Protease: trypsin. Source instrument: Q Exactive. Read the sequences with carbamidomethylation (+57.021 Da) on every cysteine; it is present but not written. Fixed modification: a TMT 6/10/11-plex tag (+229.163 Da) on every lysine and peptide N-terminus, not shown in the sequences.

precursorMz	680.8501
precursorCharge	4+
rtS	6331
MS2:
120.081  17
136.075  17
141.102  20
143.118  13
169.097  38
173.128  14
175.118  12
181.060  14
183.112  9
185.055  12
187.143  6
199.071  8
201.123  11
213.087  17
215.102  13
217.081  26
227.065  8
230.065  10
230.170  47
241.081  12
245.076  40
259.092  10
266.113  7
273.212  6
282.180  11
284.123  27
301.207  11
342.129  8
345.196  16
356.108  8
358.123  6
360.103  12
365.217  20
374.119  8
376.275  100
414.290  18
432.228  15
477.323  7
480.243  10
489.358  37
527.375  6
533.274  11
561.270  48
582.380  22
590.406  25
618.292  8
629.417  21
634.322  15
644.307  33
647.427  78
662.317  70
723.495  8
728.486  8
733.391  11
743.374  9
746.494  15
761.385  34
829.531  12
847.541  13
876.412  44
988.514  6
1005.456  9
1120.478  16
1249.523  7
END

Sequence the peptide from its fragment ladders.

A neutral mass of 2719.371 Da follows from the precursor at m/z 680.8501 with charge 4+.

y ladder, starting at 19.018 for water plus a proton, read from the C-terminus:
y1 376.275: +357.257 = K(+229.16)
y2 489.358: +113.083 = L/I
y3 590.406: +101.048 = T
y4 647.427: +57.021 = G
y5 746.494: +99.067 = V
y6 847.541: +101.047 = T
Interval from the last y ion to the full peptide (MH+): 1872.84 = a gap, not read here

b ladder, read from the N-terminal end, beginning with a proton (1.007):
b1 345.196: +344.189 = D with the terminal +229.16
b2 432.228: +87.032 = S
b3 561.270: +129.042 = E
b4 662.317: +101.047 = T
b5 761.385: +99.068 = V
b6 876.412: +115.027 = D
b7 1005.456: +129.044 = E
b8 1120.478: +115.022 = D
b9 1249.523: +129.045 = E

b 1249.523 plus y 847.541 differs from the neutral mass plus two protons by 624.32 = a gap, not read here

Combined: DSETVDEDE[624.32]TVGTLK. These steps give only the mass of each gap. Leu and Ile weigh the same, so both are written L.

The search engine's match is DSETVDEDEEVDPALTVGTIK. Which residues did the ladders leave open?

624.32 Da is EVDPAL, whose residues add up to 624.312.
Total: 2719.369 Da calculated, 2719.371 Da from the precursor.

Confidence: 99%
Fragment annotation:
  376.275 y1
  647.427 y4
  662.317 b4
  561.270 b3
  230.170 whole tag
  876.412 b6
  245.076 internal DE
  169.097 internal PA
  489.358 y2
  761.385 b5
  644.307 b4-H2O
  284.123 internal DPA
  217.081 internal SE
  590.406 y3
  629.417 y4-H2O
  141.102 internal PA-CO
  213.087 internal DP
  1120.478 b8
  345.196 b1
  634.322 a4
  746.494 y5
  432.228 b2
  173.128 internal TV-CO
  847.541 y6
  215.102 internal VD
  241.081 internal EE-H2O
  360.103 internal DED
  829.531 y6-H2O
  733.391 a5
  533.274 a3
  282.180 internal PAL
  201.123 internal TV
  259.092 internal EE
  1005.456 b7
  183.112 internal TV-H2O
  743.374 b5-H2O
  227.065 internal DE-H2O
  199.071 internal SE-H2O
  374.119 internal EDE
  728.486 y5-H2O
  356.108 internal EDE-H2O
  1249.523 b9